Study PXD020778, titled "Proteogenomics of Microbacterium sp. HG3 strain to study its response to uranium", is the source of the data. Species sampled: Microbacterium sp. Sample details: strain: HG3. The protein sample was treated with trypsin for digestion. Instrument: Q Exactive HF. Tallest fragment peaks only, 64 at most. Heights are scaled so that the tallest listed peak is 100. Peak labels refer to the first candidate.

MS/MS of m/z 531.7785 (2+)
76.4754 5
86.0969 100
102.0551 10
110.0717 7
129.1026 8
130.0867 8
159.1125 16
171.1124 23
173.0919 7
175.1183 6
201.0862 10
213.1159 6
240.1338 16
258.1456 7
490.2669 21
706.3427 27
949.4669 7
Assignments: 86.0969: immonium L/I, 102.0551: immonium E, 129.1026: y1-H2O, 130.0867: y1-NH3, 171.1124: b2, 240.1338: b3-H2O, 258.1456: b3, 490.2669: y4, 706.3427: y6, 949.4669: y9
Top hit: IGSVSEPM[Oxidation]VK (0.99)
Precursor neutral mass: 1061.542 Da
Order not fixed by the main ion series: S5-E6, P7-K10